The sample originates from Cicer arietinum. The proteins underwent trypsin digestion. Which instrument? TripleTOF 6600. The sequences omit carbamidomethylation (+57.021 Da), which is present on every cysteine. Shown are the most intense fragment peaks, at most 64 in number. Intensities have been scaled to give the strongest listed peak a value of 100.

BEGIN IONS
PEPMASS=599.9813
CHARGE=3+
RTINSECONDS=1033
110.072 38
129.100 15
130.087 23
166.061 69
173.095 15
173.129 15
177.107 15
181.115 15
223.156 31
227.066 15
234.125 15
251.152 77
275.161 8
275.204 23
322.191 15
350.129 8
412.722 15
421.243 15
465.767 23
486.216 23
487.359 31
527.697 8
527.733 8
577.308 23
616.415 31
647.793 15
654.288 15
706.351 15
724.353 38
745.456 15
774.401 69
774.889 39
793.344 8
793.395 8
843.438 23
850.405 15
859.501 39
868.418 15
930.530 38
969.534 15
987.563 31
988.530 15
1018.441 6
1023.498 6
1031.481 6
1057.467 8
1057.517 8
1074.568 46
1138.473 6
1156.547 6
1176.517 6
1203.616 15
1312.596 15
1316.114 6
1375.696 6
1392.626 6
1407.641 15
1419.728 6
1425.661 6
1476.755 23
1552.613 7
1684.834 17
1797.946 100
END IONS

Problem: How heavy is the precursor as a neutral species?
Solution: The m/z less the proton mass (1.00728), all multiplied by 3, is 1796.922 Da.

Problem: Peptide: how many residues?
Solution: Residue count: 17.

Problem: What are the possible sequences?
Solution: IHATATESGADQELVKK
Estimated probability: 99%

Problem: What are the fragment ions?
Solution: 110.072 imm H, 130.087 y1-NH3, 223.156 a2, 251.152 b2, 275.204 y2, 322.191 b3, 421.243 y7-H2O(2+), 465.767 y8(2+), 486.216 internal DQEL, 487.359 y4, 577.308 b6-H2O, 616.415 y5, 647.793 b13-NH3(2+), 706.351 b7-H2O, 724.353 b7, 774.401 y15(2+), 793.395 b8-H2O, 850.405 b9-H2O, 859.501 y7, 868.418 b9, 930.530 y8, 969.534 y9-H2O, 987.563 y9, 1074.568 y10, 1203.616 y11, 1375.696 y13, 1407.641 b14-NH3, 1476.755 y14, 1684.834 y16, 1797.946 p

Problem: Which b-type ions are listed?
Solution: b2, b3, b7 and b9.